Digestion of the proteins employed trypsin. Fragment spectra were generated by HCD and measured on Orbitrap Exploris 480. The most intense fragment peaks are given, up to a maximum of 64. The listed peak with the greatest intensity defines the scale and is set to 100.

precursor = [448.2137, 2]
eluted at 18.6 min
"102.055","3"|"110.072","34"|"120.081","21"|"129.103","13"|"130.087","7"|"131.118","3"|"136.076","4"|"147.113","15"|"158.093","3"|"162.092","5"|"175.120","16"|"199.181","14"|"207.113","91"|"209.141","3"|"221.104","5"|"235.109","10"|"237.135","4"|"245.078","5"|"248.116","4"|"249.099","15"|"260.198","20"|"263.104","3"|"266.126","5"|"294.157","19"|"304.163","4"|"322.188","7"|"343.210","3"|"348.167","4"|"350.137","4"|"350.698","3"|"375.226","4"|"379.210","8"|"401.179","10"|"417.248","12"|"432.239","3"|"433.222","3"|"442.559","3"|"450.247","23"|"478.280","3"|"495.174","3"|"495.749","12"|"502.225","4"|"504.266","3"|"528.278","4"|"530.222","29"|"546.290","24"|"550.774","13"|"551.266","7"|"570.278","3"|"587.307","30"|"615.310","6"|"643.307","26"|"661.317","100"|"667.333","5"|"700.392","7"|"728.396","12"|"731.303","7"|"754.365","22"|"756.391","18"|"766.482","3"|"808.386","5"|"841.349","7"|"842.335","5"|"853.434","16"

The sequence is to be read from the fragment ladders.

At charge 2+, a precursor m/z of 448.2137 gives a neutral mass of 894.413 Da.

y ladder from the C-terminus, baseline water + proton = 19.018:
y1 175.120: +156.102 = R
y2 304.163: +129.043 = E
y3 417.248: +113.085 = L/I
y4 546.290: +129.042 = E
y5 661.317: +115.027 = D
y6 808.386: +147.069 = F
From the last y ion to the intact peptide (MH+): 87.03 = S

b series, read from the N-terminus, starting from a proton (1.007):
b2 235.109: +234.102 = a gap that fits A + Y, or F + S, or H + P (order open)
b3 350.137: +115.028 = D

The match is the peptide SFDELER. Its calculated mass is 894.408 Da. The mass differences alone cannot distinguish L from I.

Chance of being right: 0.99
Annotation: 102.055 imm E, 120.081 imm F, 158.093 y1-17, 175.120 y1, 207.113 a2, 235.109 b2, 245.078 int. DE, 263.104 int. FD, 304.163 y2, 350.137 b3, 417.248 y3, 528.278 y4-18, 546.290 y4, 643.307 y5-18, 661.317 y5, 808.386 y6
Looks chimeric with: REDELLHQFR [z=3] - 322.188 y2, 401.179 b3, 450.247 y3, 530.222 b4, 587.307 y4, 700.392 y5, 756.391 b6